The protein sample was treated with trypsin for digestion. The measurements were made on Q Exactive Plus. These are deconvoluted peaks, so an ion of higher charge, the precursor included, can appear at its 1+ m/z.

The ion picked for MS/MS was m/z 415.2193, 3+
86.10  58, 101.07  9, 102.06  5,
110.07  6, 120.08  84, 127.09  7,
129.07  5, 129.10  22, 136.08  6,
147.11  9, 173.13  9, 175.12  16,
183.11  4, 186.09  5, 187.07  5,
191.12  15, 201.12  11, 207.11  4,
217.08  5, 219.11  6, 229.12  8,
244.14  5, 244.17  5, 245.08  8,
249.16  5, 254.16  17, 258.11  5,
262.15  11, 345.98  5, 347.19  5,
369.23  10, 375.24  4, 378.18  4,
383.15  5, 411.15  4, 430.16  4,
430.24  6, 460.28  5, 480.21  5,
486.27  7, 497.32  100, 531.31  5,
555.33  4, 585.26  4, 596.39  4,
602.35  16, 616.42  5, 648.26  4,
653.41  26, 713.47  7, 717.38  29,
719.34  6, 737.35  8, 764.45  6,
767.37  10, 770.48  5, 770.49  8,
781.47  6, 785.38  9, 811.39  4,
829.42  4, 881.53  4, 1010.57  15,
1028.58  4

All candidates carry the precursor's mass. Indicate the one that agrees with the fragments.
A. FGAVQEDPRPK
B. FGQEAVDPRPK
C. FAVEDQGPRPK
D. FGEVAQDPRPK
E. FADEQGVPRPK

E.

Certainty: 99%
Ions assigned: imm. Q at 101.07, imm. E at 102.06, imm. F at 120.08, y1-H2O at 129.10, y1 at 147.11, a2 at 191.12, b2 at 219.11, y2 at 244.17, y4 2+ at 249.16, DEQG internal at 430.16, y4 at 497.32, y5 at 596.39, b6 at 648.26, y6 at 653.41, y7 at 781.47